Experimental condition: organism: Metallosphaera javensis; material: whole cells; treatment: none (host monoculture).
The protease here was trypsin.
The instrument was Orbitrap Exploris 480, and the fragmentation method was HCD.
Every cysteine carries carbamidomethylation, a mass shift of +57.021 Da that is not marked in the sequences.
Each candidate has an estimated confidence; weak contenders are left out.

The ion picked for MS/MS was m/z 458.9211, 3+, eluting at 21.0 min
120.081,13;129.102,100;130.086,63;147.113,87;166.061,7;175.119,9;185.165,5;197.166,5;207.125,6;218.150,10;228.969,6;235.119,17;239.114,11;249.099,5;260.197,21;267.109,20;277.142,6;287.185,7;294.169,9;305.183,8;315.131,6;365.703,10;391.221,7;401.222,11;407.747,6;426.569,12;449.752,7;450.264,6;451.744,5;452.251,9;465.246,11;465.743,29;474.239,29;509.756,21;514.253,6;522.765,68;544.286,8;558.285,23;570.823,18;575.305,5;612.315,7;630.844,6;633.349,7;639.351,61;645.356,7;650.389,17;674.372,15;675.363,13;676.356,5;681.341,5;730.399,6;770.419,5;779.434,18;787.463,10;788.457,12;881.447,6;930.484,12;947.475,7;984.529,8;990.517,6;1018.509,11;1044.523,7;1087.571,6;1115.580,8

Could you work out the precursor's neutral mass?
That works out to 1373.741 Da: (m/z − 1.00728) × 3.

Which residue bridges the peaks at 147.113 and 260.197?
The gap amounts to 113.084; the matching residue is leucine or isoleucine (L/I) at residue mass 113.084.

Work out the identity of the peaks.
129.102 (y1-H2O); 130.086 (y1-NH3); 147.113 (y1); 207.125 (a2); 235.119 (b2); 260.197 (y2); 294.169 (int. HR); 315.131 (int. AEN); 365.703 (b6++); 391.221 (b3); 401.222 (b7++); 426.569 (y11+++); 465.743 (b8++); 514.253 (b9-NH3++); 522.765 (b9++); 558.285 (b10++); 570.823 (y10++); 630.844 (y11-NH3++); 639.351 (y11++); 645.356 (y6); 730.399 (b6); 930.484 (b8); 984.529 (y9); 1044.523 (b9)

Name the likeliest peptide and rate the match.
{"PHRPLEAENALK": "99%"}